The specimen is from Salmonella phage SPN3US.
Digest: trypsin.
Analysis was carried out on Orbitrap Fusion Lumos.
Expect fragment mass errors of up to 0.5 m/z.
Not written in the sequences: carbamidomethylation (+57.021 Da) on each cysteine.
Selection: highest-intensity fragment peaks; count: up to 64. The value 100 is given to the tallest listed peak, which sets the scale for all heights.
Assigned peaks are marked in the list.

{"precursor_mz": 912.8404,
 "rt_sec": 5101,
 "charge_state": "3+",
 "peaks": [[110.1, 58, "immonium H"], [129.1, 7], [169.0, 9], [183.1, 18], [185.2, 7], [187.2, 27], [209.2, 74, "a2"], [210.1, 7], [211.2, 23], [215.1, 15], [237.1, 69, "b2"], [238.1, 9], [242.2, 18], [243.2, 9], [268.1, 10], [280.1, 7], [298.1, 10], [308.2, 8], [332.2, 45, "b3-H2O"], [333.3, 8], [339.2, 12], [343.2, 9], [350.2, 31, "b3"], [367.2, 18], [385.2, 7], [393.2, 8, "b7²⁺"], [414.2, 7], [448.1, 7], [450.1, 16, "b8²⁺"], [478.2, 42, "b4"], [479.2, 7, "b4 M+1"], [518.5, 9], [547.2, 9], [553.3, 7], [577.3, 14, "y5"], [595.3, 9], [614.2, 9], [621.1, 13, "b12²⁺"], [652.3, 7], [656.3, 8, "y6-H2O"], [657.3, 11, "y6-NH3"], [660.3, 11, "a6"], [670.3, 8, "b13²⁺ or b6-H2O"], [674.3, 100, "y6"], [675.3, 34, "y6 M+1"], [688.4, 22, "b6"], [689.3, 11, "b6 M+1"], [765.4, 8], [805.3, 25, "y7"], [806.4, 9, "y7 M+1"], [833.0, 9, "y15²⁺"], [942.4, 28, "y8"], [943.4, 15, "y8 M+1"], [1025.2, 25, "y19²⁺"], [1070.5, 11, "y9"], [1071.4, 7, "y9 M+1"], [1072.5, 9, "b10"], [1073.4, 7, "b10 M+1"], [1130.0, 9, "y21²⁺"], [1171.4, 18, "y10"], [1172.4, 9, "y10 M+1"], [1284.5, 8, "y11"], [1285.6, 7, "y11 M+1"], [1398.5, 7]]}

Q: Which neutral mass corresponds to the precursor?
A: Neutral mass = 3 × (m/z − 1.00728) = 2735.499 Da.

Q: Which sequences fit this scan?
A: HVLQPLPLSSPAVIITQHMPPGFTR
Probability correct: 0.99
Also possible: none in contention

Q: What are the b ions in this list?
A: b2, b3, b4, b6, b7, b8, b10 and b12.